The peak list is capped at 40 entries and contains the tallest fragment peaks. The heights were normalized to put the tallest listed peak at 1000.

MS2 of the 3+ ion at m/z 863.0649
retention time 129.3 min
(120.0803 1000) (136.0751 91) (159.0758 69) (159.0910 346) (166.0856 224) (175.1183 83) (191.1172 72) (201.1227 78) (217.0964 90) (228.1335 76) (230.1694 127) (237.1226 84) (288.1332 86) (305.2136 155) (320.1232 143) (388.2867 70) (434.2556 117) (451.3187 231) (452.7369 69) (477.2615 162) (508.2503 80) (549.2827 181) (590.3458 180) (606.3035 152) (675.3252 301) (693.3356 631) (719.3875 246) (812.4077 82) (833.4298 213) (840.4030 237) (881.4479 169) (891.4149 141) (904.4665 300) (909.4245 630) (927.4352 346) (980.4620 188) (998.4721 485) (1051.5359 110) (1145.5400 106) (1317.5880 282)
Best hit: [+304.2071]-EDGSFSAFGDIDSSGSTWLSAF (confident)
Mods: a TMTpro tag on the N-terminus
Formula: C109[13C]7H164N24[15N]2O41
Monoisotopic mass: 2586.1723 Da
Mass error: +0.2 ppm
Bonds covered: 11 of 21
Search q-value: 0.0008
From protein: CD109 antigen (Cd109, Q8R422)
Species: Mus musculus
Neutral mass: 2586.173 Da
Assignments:
(120.0803 1000)[Imm-F] (136.0751 91)[?] (159.0758 69)[internal SA] (159.0910 346)[Imm-W] (166.0856 224)[y1] (175.1183 83)[?] (191.1172 72)[?] (201.1227 78)[internal LS] (217.0964 90)[?] (228.1335 76)[?] (230.1694 127)[?] (237.1226 84)[y2] (288.1332 86)[internal TW] (305.2136 155)[intact tag] (320.1232 143)[internal FGD] (388.2867 70)[?] (434.2556 117)[b1] (451.3187 231)[?] (452.7369 69)[?] (477.2615 162)[?] (508.2503 80)[?] (549.2827 181)[b2] (590.3458 180)[?] (606.3035 152)[b3] (675.3252 301)[b4-H2O] (693.3356 631)[b4] (719.3875 246)[?] (812.4077 82)[a5] (833.4298 213)[?] (840.4030 237)[b5] (881.4479 169)[?] (891.4149 141)[?] (904.4665 300)[?] (909.4245 630)[b6-H2O] (927.4352 346)[b6] (980.4620 188)[b7-H2O] (998.4721 485)[b7] (1051.5359 110)[?] (1145.5400 106)[b8] (1317.5880 282)[b10]

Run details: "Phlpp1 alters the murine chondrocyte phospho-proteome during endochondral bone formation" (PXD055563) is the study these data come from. The sample was sourced from Mus musculus. The sample: material: chondrocytes; extract: total protein (unenriched); fraction: 10. Cleaved with trypsin. Analysis was carried out on Orbitrap Fusion Lumos.